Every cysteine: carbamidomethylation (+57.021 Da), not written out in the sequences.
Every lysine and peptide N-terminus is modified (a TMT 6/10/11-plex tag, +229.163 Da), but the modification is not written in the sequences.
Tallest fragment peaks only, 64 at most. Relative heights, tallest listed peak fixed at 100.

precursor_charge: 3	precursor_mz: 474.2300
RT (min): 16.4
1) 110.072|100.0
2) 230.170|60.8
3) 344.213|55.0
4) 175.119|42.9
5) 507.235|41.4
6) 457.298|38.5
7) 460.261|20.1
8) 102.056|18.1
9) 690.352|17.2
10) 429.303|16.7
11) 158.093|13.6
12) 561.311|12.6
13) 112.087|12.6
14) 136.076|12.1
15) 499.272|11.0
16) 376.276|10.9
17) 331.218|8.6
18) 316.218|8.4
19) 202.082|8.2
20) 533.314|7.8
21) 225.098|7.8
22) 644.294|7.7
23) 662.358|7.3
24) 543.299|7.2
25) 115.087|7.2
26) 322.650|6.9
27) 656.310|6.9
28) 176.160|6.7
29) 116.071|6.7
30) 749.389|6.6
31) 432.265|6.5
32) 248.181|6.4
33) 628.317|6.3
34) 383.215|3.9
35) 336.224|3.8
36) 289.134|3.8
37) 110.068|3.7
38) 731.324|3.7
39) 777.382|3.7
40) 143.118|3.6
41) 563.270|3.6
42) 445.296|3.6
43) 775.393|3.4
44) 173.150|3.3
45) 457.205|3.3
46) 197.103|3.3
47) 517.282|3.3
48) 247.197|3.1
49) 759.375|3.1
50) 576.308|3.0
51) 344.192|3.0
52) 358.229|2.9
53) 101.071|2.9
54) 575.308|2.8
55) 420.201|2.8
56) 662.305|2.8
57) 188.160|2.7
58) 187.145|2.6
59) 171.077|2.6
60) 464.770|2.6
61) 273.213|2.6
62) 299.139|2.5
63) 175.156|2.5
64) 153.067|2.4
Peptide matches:
* TETESHSNMR (99%)
Mods: only the fixed ones
Elemental formula: C53[13C]4H94N17[15N]O22S
Calculated monoisotopic mass: 1419.6615 Da
Precursor mass error: +4.7 ppm
Bond coverage: 8 of 9
Residues the ladder does not order: N8-M9
Peak identities:
y1: 175.119
y3: 420.201
y4: 507.235
y5: 644.294
y5^2: 322.650
y6: 731.324
b1: 331.218
b2: 460.261
b3: 561.311
b4: 690.352
b5: 777.382
y1-NH3: 158.093
y2-NH3: 289.134
b3-H2O: 543.299
b5-H2O: 759.375
a2: 432.265
a3: 533.314
a4: 662.358
a5: 749.389
int. SH-CO: 197.103
int. SN: 202.082
int. SH: 225.098
immonium E: 102.056
immonium H: 110.072
immonium R-NH3: 112.087
intact tag: 230.170

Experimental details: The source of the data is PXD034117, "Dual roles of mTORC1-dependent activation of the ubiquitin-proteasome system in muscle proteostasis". Sample species: Mus musculus. The sample: material: skeletal muscle. Peptides were generated by digestion with trypsin. The peptides were measured on Q Exactive HF.